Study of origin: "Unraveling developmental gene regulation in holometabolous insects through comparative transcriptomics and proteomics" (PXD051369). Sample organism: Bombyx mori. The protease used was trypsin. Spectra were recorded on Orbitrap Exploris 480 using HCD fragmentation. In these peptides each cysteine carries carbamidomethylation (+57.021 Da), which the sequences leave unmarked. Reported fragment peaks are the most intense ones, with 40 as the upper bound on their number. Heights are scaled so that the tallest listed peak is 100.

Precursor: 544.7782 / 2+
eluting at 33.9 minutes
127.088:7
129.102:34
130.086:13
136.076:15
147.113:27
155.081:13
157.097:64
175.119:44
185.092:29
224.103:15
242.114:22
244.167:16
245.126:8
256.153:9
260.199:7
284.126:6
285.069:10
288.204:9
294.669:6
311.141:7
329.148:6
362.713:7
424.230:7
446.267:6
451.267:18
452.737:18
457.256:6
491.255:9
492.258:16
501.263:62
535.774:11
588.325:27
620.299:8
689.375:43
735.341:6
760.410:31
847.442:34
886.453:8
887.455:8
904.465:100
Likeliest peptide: SPGSATHYLR
Estimated confidence: almost certain
Modifications: none; Molecular formula: C47H73N15O15; Theoretical neutral mass: 1087.5411 Da; Cleavages seen: 9 of 9; Taxon: Bombyx mori; Neutral mass: 1087.542 Da
Explained peaks:
| m/z | ion |
|---|---|
| 127.09 | internal PG-28 |
| 136.08 | Imm-Y |
| 155.08 | internal PG |
| 157.10 | a2 |
| 175.12 | y1 |
| 185.09 | b2 |
| 224.10 | b3-18 |
| 242.11 | b3 |
| 288.20 | y2 |
| 329.15 | b4 |
| 424.23 | y7^2 |
| 451.27 | y3 |
| 452.74 | y8^2 |
| 492.26 | y9-18^2 |
| 501.26 | y9^2 |
| 535.77 | precursor-18^2 |
| 588.33 | y4 |
| 689.38 | y5 |
| 760.41 | y6 |
| 847.44 | y7 |
| 886.45 | y8-18 |
| 887.46 | y8-18 isotope |
| 904.47 | y8 |